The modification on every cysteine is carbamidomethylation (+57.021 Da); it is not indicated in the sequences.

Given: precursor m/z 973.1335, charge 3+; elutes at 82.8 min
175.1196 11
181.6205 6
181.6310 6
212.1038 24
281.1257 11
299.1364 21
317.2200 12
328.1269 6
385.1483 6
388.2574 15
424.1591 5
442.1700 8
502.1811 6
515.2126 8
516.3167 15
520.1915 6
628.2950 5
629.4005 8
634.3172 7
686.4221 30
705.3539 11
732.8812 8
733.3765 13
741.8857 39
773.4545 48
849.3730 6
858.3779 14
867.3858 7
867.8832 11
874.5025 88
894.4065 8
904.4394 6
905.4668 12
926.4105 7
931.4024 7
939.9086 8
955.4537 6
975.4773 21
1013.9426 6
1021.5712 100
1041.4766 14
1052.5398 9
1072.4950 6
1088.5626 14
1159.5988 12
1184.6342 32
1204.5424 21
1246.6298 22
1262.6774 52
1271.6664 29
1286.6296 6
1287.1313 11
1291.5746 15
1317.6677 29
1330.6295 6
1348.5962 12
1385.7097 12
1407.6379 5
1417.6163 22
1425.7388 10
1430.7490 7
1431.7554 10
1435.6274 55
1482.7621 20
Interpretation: SGGGSGGPLSHFYSGSPNSYFTSGLQAGLK
Estimated confidence: very high, 99%
Modified residues: none; Formula: C129H189N35O43; Calculated mass: 2916.3678 Da; Precursor error: +3.7 ppm; Backbone bonds with an ion: 18 of 29; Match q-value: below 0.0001; Observed mass: 2916.379 Da
Peak annotations:
int. PN	212.1038
int. SPN-H2O	281.1257
int. SPN	299.1364
y3	317.2200
b5-H2O	328.1269
b6-H2O	385.1483
y4	388.2574
b7-H2O	442.1700
y5	516.3167
y6	629.4005
y7	686.4221
y14-H2O 2+	732.8812
y14-NH3 2+	733.3765
y14 2+	741.8857
y8	773.4545
b19-H2O 2+	858.3779
b19 2+	867.3858
b19 2+ isotope	867.8832
y9	874.5025
b11	894.4065
b20-H2O 2+	939.9086
b21-NH3 2+	1013.9426
y10	1021.5712
b12	1041.4766
y11	1184.6342
b13	1204.5424
y12	1271.6664
y25 2+	1286.6296
y25 2+ isotope	1287.1313
b14	1291.5746
b15	1348.5962
y13	1385.7097
a16	1407.6379
b16-H2O	1417.6163
b16	1435.6274
y14	1482.7621

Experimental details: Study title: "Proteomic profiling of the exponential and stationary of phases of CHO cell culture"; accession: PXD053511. Sample species: Cricetulus griseus. Recorded for this sample: strain: CHO-K1GS (non-antibody producing); material: cell pellet; medium: CD FortiCHO with 4 mM L-glutamine; treatment: cycloheximide before harvest; dose: 100 µg/ml for 5 min; time: 96 h (exponential phase). The digesting enzyme was trypsin. Acquisition details: instrument Orbitrap Eclipse, fragmentation HCD.